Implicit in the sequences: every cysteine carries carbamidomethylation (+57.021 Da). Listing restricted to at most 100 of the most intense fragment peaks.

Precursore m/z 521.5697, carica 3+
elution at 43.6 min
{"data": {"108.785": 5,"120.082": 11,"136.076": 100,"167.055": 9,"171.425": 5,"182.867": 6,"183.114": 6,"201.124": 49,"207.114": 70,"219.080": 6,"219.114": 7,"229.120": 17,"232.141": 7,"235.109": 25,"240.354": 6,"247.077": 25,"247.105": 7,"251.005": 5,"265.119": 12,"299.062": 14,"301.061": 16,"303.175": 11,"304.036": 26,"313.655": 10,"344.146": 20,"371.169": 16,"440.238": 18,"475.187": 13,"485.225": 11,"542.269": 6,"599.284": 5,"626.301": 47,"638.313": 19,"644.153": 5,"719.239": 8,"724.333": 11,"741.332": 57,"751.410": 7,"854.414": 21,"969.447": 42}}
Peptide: AYMDIDIDGEHAGR
Estimated confidence: 99%
PTMs: none
Elemental formula: C65H99N19O24S
Intensity explained: 75%
Bond coverage: 9 of 13
Protein match: Peptidyl-prolyl cis-trans isomerase (TGME49_221210, S8F7V1)
Position in protein: 25-38
Protein's organism: Toxoplasma gondii
Order taken from the database: A1-Y2, D4-I5, G9-E10, G13-R14
Peak identities:
136.076 → imm. Y
201.124 → int(DI-CO)
207.114 → a2
219.080 → int(MD-CO)
229.120 → int(DI)
232.141 → y2
235.109 → b2
247.077 → int(MD)
303.175 → y3
313.655 → y6²⁺
344.146 → int(DID)
371.169 → y7²⁺
440.238 → y4
475.187 → int(MDID)
485.225 → y9²⁺
599.284 → y11²⁺
626.301 → y6
741.332 → y7
854.414 → y8
969.447 → y9

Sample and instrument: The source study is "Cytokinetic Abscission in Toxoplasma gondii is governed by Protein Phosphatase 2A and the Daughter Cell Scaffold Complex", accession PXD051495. Species of origin: Toxoplasma gondii. Proteins were proteolysed with trypsin. Mass spectrometer used: Q Exactive HF.